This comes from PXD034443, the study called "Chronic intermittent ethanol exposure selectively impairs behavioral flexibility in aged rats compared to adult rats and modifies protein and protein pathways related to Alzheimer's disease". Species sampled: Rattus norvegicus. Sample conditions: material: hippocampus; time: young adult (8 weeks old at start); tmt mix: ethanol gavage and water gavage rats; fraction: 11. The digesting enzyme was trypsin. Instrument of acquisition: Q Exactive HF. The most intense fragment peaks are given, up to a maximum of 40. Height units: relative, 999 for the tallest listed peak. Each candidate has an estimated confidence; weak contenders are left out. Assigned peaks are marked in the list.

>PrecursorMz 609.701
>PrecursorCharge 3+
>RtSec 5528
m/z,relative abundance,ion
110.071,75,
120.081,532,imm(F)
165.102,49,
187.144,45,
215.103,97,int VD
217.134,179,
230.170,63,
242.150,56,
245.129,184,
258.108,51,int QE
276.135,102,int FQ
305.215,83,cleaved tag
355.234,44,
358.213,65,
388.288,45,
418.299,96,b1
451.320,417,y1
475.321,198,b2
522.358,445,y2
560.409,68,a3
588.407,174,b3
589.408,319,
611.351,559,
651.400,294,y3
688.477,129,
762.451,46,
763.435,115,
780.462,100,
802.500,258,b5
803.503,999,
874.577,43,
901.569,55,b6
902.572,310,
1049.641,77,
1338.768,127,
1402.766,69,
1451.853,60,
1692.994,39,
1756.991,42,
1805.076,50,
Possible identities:
1) [TMTpro]-LGIVDVFQEAK[TMTpro], 99%
PTMs: a TMTpro tag on the N-terminus and a TMTpro tag on K11
Calculated mass: 1826.0799 Da
Bond coverage: 8 of 10
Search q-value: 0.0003
Source protein: Serpin family B member 9 (Serpinb9, A0A8I6A0T8)
Residues: 309-319
Taxon: Rattus norvegicus
Neutral mass: 1826.081 Da